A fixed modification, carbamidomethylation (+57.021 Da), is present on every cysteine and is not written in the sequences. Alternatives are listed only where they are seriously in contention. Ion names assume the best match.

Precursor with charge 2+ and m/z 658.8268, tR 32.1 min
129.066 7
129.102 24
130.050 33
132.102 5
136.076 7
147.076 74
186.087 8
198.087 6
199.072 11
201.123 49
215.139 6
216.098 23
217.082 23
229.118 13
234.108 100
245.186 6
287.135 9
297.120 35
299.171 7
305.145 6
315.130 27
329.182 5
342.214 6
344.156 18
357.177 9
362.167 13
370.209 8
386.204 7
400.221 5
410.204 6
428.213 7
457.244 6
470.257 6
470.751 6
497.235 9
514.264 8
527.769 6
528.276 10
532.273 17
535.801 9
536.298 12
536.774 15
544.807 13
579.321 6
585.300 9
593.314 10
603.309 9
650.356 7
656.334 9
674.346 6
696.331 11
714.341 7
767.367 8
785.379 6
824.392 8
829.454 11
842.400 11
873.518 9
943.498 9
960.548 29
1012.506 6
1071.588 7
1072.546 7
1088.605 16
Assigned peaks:
147.08: y1
234.11: y2
305.15: y3
362.17: y4
532.27: y6
603.31: y7
674.35: y8
315.13: b3
428.21: b4
714.34: b7
785.38: b8
842.40: b9
1012.51: b11
129.07: y1-H2O
130.05: y1-NH3
216.10: y2-H2O
217.08: y2-NH3
344.16: y4-H2O
457.24: y5-H2O
514.26: y6-H2O
585.30: y7-H2O
656.33: y8-H2O
297.12: b3-H2O
410.20: b4-H2O
497.24: b5-H2O
696.33: b7-H2O
767.37: b8-H2O
824.39: b9-H2O
287.14: a3
400.22: a4
186.09: GQ internal
201.12: LS internal
299.17: GQL internal
329.18: QLS internal
386.20: GQLS internal
Peptide call: EGQLSQAAGLGASQ - very strong
Modifications: none
Formula: C53H89N17O22
Calculated monoisotopic mass: 1315.6368 Da
Precursor mass error: +1.7 ppm
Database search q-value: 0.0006
Protein: Protein PRRC2B (PRRC2B, Q5JSZ5)
Protein positions: 2054-2067
Measured neutral mass: 1315.639 Da
Termini: one end was not made by the enzyme
Residues whose order the peaks leave open: E1-Q3, S5-Q6

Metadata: Organism of origin: Homo sapiens. The study asks whether arginines in the RG-rich regions of the human RNA-binding protein PRRC2B are methylated. HA-tagged PRRC2B was immunoprecipitated from transfected HEK 293T cells, digested with chymotrypsin and analysed by LC-MS/MS to map methylated arginines. Sample details: strain: HEK 293T; extract: chymotrypsin digest. Digestion was done with chymotrypsin. The fragmentation method was HCD, and the measurements were made on Q Exactive.